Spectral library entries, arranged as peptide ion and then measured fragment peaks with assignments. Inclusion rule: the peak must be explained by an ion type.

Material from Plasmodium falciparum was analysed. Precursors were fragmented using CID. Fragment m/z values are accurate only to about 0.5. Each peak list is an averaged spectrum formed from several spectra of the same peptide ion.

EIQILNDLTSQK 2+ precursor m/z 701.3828
257.14 154 y2-18
353.07 304 b3-18
362.34 478 y3
371.22 242 b3
372.15 84 b3 M+1
463.28 607 y4
484.07 250 b4
691.26 334 y6
691.90 521 precursor-18^2
788.33 97 y7-17
805.49 999 y7
806.50 186 y7 M+1
808.43 129 b7-18
918.57 924 y8
919.51 470 y8 M+1
922.42 111 b8-17
1013.66 73 y9-18
1022.45 255 b9-18
1159.58 177 y10
1255.54 119 b11
P(correct): 99%

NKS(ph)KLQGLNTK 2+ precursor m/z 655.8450
532.34 122 y5
549.82 40 y10-98^2
598.91 345 y10^2
643.46 72 y6-17
647.20 999 precursor-18^2
681.48 64 b6-98
682.48 17 b6-98 M+1
755.51 23 y7-18
773.52 75 y7
774.47 24 y7 M+1
779.38 31 b6
883.55 24 y8-18
901.59 327 y8
902.58 132 y8 M+1
949.52 38 b8
970.51 137 y9-98
971.52 90 y9-98 M+1
1068.58 76 y9
1069.51 25 y9 M+1
P(correct): 98%

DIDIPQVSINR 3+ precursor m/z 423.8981
201.06 285 a2
229.03 254 b2
245.15 207 y4^2
289.21 97 y2
294.68 102 y5^2
341.64 311 b6^2
344.22 42 b3
407.31 999 y7^2
434.74 90 b8^2
457.25 153 b4
489.39 668 y4
490.45 101 y4 M+1
521.22 687 y9^2
588.31 248 y5
589.42 47 y5 M+1
682.38 285 b6
683.41 31 b6 M+1
781.36 106 b7
782.42 36 b7 M+1
813.49 42 y7
P(correct): 99%

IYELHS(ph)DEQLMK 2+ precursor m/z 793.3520
278.27 477 y2
406.32 612 b3
628.54 473 a5
648.25 999 y5
656.47 828 b5
832.45 801 y7-98
930.44 740 y7
938.40 615 b7
939.41 317 b7 M+1
1082.49 625 y9-98
1309.66 650 y10
1310.62 586 y10 M+1
P(correct): 98%